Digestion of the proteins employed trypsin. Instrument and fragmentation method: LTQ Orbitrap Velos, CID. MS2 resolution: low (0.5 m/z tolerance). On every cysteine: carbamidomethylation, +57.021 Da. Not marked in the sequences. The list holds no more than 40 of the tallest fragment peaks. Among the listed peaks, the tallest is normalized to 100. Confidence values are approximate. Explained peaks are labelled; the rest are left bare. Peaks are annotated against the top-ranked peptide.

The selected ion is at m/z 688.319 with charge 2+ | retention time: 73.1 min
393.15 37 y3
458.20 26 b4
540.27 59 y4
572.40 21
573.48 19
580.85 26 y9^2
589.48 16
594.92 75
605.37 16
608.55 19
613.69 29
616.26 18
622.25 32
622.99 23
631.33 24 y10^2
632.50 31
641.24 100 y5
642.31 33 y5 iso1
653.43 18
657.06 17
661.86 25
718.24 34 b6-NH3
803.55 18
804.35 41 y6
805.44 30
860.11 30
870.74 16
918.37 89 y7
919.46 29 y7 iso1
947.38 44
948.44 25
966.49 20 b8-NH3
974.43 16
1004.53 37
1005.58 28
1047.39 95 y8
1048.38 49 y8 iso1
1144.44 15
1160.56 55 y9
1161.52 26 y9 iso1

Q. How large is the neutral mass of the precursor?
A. First m/z − 1.00728, then × 2: 1374.623 Da.

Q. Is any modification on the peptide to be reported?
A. None to report.

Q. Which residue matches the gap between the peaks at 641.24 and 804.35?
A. A residue mass of 163.06, that of tyrosine (Y), matches the observed gap of 163.11.

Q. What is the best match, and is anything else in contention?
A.
#1 NTLENYTFSMR | 0.99

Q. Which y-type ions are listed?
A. y3, y4, y5, y6, y7, y8, y9 and y10.

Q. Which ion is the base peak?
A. The signal at m/z 641.24 is annotated y5: the last 5 residues (TFSMR), charge 1+.